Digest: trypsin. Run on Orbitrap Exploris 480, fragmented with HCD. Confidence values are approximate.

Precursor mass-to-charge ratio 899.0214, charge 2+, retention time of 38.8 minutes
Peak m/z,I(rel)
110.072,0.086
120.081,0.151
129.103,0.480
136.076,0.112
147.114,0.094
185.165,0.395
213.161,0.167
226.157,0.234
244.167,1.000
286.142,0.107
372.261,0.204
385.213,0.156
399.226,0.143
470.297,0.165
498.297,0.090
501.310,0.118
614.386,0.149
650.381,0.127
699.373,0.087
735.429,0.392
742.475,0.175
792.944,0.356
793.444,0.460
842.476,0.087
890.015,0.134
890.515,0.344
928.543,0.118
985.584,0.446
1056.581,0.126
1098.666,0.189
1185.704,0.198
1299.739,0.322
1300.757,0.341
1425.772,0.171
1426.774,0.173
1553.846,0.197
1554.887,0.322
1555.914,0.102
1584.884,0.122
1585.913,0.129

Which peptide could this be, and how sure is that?
LVDGLNSLGWKLEKPK (confidence 0.99)

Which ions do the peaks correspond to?
* 244.167 = y2
* 129.103 = y1-18
* 793.444 = y14^2 13C
* 985.584 = y8
* 185.165 = a2
* 735.429 = y13^2
* 792.944 = y14^2
* 890.515 = p-17^2
* 1299.739 = y11
* 226.157 = y2-18
* 372.261 = y3
* 1185.704 = y10
* 1553.846 = b14
* 1098.666 = y9
* 742.475 = y6
* 1426.774 = b13 13C
* 1425.772 = b13
* 213.161 = b2
* 470.297 = a5
* 385.213 = b4
* 614.386 = y5
* 890.015 = p-18^2
* 650.381 = y11^2
* 1584.884 = y14
* 501.310 = y4
* 928.543 = y7
* 286.142 = int. DGL
* 147.114 = y1
* 498.297 = b5
* 699.373 = b7
* 842.476 = y15^2

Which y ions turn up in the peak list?
y1, y2, y3, y4, y5, y6, y7, y8, y9, y10, y11, y13, y14 and y15.

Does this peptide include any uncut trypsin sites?
Uncut after K11; total 1.

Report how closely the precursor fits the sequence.
That is an error of +4.8 ppm, since the calculated m/z is 899.0171.

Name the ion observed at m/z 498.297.
Peak m/z 498.297 -> b5: the first 5 residues (LVDGL), charge 1+.